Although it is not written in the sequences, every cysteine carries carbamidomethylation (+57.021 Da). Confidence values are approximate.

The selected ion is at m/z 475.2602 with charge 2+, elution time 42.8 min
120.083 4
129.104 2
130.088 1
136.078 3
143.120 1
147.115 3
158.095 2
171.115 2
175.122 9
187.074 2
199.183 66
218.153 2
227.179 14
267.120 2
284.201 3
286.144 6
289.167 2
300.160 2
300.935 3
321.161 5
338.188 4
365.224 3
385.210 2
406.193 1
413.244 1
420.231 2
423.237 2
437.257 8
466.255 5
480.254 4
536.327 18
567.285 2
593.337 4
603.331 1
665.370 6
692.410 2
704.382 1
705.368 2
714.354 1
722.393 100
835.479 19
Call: QEVLDFAK (0.90)
Modifications: none
Formula: C43H68N10O14
Theoretical neutral mass: 948.4916 Da
Mass error: +14.9 ppm
Share of listed intensity explained: 11%
Ions assigned:
120.083: Imm-F
129.104: y1-H2O
130.088: y1-NH3
147.115: y1
218.153: y2
365.224: y3
466.255: p-H2O(2+)
480.254: y4
567.285: b5-H2O
593.337: y5
692.410: y6
714.354: b6-H2O
Another precursor seems to contribute: LLGEVVYR (2+, m/z 474.79): y1 175.122, b2 227.179, b3 284.201, y2 338.188, b4 413.244, y3 437.257, y4 536.327, y5 665.370, y6 722.393, y7 835.479

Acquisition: Conditions of this sample: material: bacterial cells; medium: meat simulation medium; time: exponential growth phase. The digestion used trypsin. Instrument used: Q Exactive HF-X. Fragmentation used: HCD.